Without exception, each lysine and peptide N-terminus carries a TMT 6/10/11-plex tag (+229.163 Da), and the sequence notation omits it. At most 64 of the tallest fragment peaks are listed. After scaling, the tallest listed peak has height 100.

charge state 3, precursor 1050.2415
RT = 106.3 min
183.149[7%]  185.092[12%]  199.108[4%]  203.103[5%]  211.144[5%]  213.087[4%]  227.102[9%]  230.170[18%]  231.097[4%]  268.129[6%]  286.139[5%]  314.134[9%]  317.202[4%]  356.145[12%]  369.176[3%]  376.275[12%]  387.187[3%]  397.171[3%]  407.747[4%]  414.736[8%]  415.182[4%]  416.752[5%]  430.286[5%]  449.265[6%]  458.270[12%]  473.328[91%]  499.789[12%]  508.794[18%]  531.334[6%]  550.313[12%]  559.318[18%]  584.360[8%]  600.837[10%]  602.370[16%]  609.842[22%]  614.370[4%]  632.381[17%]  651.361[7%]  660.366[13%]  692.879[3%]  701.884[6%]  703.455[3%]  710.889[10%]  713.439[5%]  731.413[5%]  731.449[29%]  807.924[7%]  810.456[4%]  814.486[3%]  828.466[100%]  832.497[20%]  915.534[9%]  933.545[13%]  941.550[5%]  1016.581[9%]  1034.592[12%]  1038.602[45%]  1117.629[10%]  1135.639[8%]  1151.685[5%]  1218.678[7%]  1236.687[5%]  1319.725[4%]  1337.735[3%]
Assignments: 183.149 (int(LP-CO)) | 185.092 (int(TT-H2O)) | 199.108 (int(PE-CO)) | 203.103 (int(TT)) | 211.144 (int(LP)) | 213.087 (int(TE-H2O)) | 227.102 (int(PE)) | 230.170 (tag ion) | 231.097 (int(TE)) | 317.202 (b(1)) | 356.145 (int(PEE)) | 376.275 (y(1)) | 414.736 (y(5)++) | 430.286 (b(2)) | 473.328 (y(2)) | 531.334 (b(3)) | 584.360 (y(3)-H2O) | 602.370 (y(3)) | 614.370 (b(4)-H2O) | 632.381 (b(4)) | 703.455 (a(5)) | 713.439 (b(5)-H2O) | 731.413 (y(4)) | 731.449 (b(5)) | 810.456 (y(5)-H2O) | 814.486 (b(6)-H2O) | 828.466 (y(5)) | 832.497 (b(6)) | 915.534 (b(7)-H2O) | 933.545 (b(7)) | 941.550 (y(6)) | 1016.581 (b(8)-H2O) | 1034.592 (b(8)) | 1038.602 (y(7)) | 1117.629 (b(9)-H2O) | 1135.639 (b(9)) | 1151.685 (y(8)) | 1218.678 (b(10)-H2O) | 1236.687 (b(10)) | 1319.725 (b(11)-H2O) | 1337.735 (b(11))
Best hit: SITTVTTTTTTTETISELPIPEEPK, 0.99
Formula: C132[13C]8H236N28[15N]2O50; Calculated monoisotopic mass: 3147.7056 Da; Intensity explained: 74%; Stretches of unproven order: T12-E17

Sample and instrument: Organism: Drosophila melanogaster. The study asks how the skeletal muscle proteome of Drosophila changes with age, as part of work on the ubiquitin-conjugating enzyme UBE2D/eff in proteostasis. Thoraces from young (1-week) and old (8-week) male w1118 flies (5 biological replicates each) were TMT-labelled, pooled and fractionated, so every run holds all samples. The sample: run type: fraction series; strain: w1118; material: thorax (skeletal muscle), male; mixed conditions: age 1 week and 8 weeks; fraction: 12. The protease here was trypsin. MS instrument: Orbitrap Fusion | fragmentation: HCD.